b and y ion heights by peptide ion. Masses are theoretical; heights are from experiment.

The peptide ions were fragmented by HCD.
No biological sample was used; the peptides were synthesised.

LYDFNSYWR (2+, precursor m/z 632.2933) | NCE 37
175.119 27 y1
277.155 12 b2
361.198 13 y2
392.182 14 b3
524.262 11 y3
611.294 23 y4
725.337 32 y5
872.405 66 y6
987.432 100 y7
1150.495 27 y8

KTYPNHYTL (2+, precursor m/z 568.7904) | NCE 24
132.102 3 y1
230.150 9 b2
233.150 31 y2
371.188 18 b6++
372.687 1 y6++
393.213 15 b3
396.213 9 y3
452.719 47 b7++
454.219 1 y7++
503.243 100 b8++
504.743 1 y8++
533.272 6 y4
604.309 5 b5
647.315 3 y5
741.368 32 b6
744.367 40 y6
904.431 29 b7
907.431 28 y7
1005.479 2 b8
1008.479 30 y8

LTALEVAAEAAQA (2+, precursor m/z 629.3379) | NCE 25
215.139 28 b2
218.114 100 y2
286.176 14 b3
289.151 28 y3
360.188 20 y4
399.260 17 b4
489.230 19 y5
528.303 47 b5
560.267 22 y6
627.371 53 b6
631.305 26 y7
698.408 39 b7
730.373 14 y8
769.445 31 b8
859.416 5 y9
898.488 73 b9
969.525 80 b10
1040.562 20 b11

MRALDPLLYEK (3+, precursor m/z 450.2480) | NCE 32
147.113 22 y1
276.155 22 y2
276.655 1 y4++
288.149 5 b2
294.152 6 b5++
342.679 7 b6++
359.186 8 b3
381.723 15 y6++
399.221 2 b7++
439.219 33 y3
472.270 14 b4
552.303 52 y4
587.297 100 b5
609.348 1 y10++
665.387 13 y5
684.350 36 b6
762.440 9 y6
797.434 13 b7

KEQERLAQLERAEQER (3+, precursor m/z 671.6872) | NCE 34
175.119 92 y1
258.145 5 b2
304.162 6 y2
386.203 5 b3
394.704 31 y6++
428.238 3 b7++
432.220 21 y3
459.225 2 y7++
492.267 9 b8++
515.246 4 b4
515.767 6 y8++
548.809 2 b9++
561.263 8 y4
579.797 5 y9++
613.330 3 b10++
615.315 9 y10++
632.300 27 y5
671.347 100 b5
691.381 11 b11++
726.900 3 b12++
749.908 6 y12++
784.431 5 b6
791.421 20 b13++
855.450 11 b14++
855.468 11 b7
917.444 3 y7
919.971 29 b15++
983.527 4 b8
1225.654 5 b10

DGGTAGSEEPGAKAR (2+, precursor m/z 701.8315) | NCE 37
173.056 8 b2
175.119 8 y1
230.077 16 b3
246.156 7 y2
331.125 14 b4
374.251 6 y3
402.162 3 b5
429.227 1 y8++
445.288 3 y4
459.183 2 b6
472.743 2 y9++
501.254 7 y10++
502.310 5 y5
536.773 7 y11++
546.215 1 b7
587.297 4 y12++
599.362 100 y6
615.807 2 y13++
644.318 2 y14++
675.258 1 b8
728.405 26 y7
857.448 23 y8
944.480 28 y9
1001.501 85 y10
1072.538 38 y11
1173.586 2 y12
1230.607 1 y13

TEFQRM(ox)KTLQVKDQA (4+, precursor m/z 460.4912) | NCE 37
218.114 12 y2
231.098 100 b2
333.140 11 y3
344.201 9 y9+++
461.235 61 y4
469.232 19 b7++
519.755 6 b8++
536.956 10 y13+++
541.284 11 b13+++
560.304 48 y5
576.298 6 b9++
579.970 6 y14+++
640.327 8 b10++
662.326 7 b5
667.366 12 y11++
688.362 18 y6
801.446 5 y7
902.494 6 y8

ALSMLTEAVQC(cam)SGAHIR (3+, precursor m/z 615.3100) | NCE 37
175.119 29 y1
185.128 56 b2
272.160 26 b3
288.203 14 y2
425.262 14 y3
496.299 5 y4
549.777 5 y10++
553.320 26 y5
640.353 43 y6
800.383 88 y7
928.442 100 y8
1027.510 49 y9
1098.547 48 y10
1227.590 25 y11
1328.638 19 y12

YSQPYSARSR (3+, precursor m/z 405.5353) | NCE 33
175.119 15 y1
251.103 5 b2
262.151 2 y2
288.664 5 y5++
370.196 8 y6++
418.722 100 y7++
482.752 21 y8++
526.268 74 y9++
576.321 3 y5
739.385 3 y6
836.437 7 y7

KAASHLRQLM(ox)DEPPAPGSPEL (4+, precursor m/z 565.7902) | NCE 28
132.102 39 y1
358.197 35 y3
423.224 9 b11+++
445.229 2 y4
466.238 20 b12+++
498.589 47 b13+++
503.301 2 b9++
530.940 6 b14+++
554.619 7 b15+++
576.819 5 b10++
599.304 21 y6
605.977 2 b17+++
634.332 17 b11++
667.339 6 b19+++
670.341 3 y7
698.854 56 b12++
747.380 26 b13++
767.393 6 y8
795.906 6 b14++
831.425 100 b15++
864.446 5 y9
908.462 6 b17++
951.973 11 y17++
951.978 11 b18++

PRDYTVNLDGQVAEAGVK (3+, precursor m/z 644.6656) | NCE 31
147.113 10 y1
246.181 3 y2
254.161 3 b2
303.203 20 y3
317.153 7 b5++
337.198 2 y7++
366.687 8 b6++
369.188 6 b3
374.240 34 y4
423.709 35 b7++
480.251 12 b8++
503.282 24 y5
532.251 12 b4
537.764 14 b9++
566.275 10 b10++
574.320 100 y6
630.304 8 b11++
633.299 55 b5
673.388 74 y7
715.357 3 b13++
732.367 67 b6
801.446 12 y8
846.410 98 b7
858.468 66 y9
959.495 13 b8
973.495 65 y10
1074.521 16 b9
1086.579 10 y11
1131.543 9 b10
1200.622 6 y12
1259.601 9 b11

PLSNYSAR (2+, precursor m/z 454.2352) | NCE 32
175.119 7 y1
211.144 17 b2
246.156 2 y2
298.176 4 b3
333.188 6 y3
412.219 1 b4
496.251 8 y4
610.294 12 y5
697.326 100 y6
810.410 42 y7

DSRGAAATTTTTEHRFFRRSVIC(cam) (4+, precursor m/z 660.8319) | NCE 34
179.048 79 y1
203.066 41 b2
244.117 2 b5++
279.635 10 b6++
292.133 9 y2
315.154 12 b7++
359.167 12 b3
365.678 11 b8++
391.201 2 y3
416.189 1 b4
416.201 1 b9++
459.916 55 y10+++
469.255 2 y7++
487.226 19 b5
502.930 2 y11+++
536.612 8 y12+++
542.790 3 y8++
558.263 70 b6
570.295 12 y13+++
603.977 17 y14+++
620.840 33 y9++
629.300 100 b7
634.334 11 y5
637.660 22 y15+++
669.665 4 b18+++
671.343 27 y16+++
689.370 22 y10++
695.022 9 y17+++
718.701 12 y18+++
730.348 35 b8
742.380 6 y19+++
753.891 4 y11++
761.387 21 y20+++
783.732 5 b21+++
804.415 17 y12++
831.396 11 b9
854.939 21 y13++
905.462 25 y14++
955.986 18 y15++
1006.510 8 y16++